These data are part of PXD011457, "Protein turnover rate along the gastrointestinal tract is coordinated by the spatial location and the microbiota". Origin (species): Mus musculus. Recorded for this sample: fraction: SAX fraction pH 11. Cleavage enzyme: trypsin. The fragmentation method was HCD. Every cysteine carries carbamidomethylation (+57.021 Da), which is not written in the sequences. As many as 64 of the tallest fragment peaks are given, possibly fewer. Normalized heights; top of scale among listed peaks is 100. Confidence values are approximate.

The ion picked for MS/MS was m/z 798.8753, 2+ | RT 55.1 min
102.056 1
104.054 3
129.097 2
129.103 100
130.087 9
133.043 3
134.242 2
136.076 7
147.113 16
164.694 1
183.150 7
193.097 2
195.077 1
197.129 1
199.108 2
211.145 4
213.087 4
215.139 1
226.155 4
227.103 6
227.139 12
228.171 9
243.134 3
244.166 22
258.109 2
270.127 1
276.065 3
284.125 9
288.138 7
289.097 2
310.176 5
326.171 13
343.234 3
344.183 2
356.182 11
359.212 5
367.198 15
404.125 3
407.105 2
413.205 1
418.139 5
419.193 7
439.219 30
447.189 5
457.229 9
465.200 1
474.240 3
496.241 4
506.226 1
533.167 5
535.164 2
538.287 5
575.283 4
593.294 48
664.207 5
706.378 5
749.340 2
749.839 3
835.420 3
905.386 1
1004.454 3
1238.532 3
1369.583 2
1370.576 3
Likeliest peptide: VKMDCQEIPEGYK, almost certain
Precursor mass error: +2.3 ppm
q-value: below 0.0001
Interpreted peaks:
102.056 1 imm E
104.054 3 imm M
129.097 2 unassigned
129.103 100 y1-H2O
130.087 9 y1-NH3
133.043 3 imm C(cam)
134.242 2 unassigned
136.076 7 imm Y
147.113 16 y1
164.694 1 unassigned
183.150 7 unassigned
193.097 2 unassigned
195.077 1 unassigned
197.129 1 unassigned
199.108 2 unassigned
211.145 4 b2-NH3
213.087 4 unassigned
215.139 1 unassigned
226.155 4 unassigned
227.103 6 unassigned
227.139 12 unassigned
228.171 9 b2
243.134 3 unassigned
244.166 22 unassigned
258.109 2 unassigned
270.127 1 unassigned
276.065 3 unassigned
284.125 9 int. PEG
288.138 7 unassigned
289.097 2 unassigned
310.176 5 y2
326.171 13 unassigned
343.234 3 unassigned
344.183 2 unassigned
356.182 11 unassigned
359.212 5 b3
367.198 15 y3
404.125 3 int. DCQ
407.105 2 int. MDC
413.205 1 unassigned
418.139 5 int. CQE
419.193 7 unassigned
439.219 30 unassigned
447.189 5 int. PEGY
457.229 9 unassigned
465.200 1 unassigned
474.240 3 b4
496.241 4 y4
506.226 1 unassigned
533.167 5 int. DCQE
535.164 2 int. MDCQ
538.287 5 unassigned
575.283 4 y5-H2O
593.294 48 y5
664.207 5 unassigned
706.378 5 y6
749.340 2 y12^2+
749.839 3 unassigned
835.420 3 y7
905.386 1 unassigned
1004.454 3 b8
1238.532 3 y10
1369.583 2 y11
1370.576 3 unassigned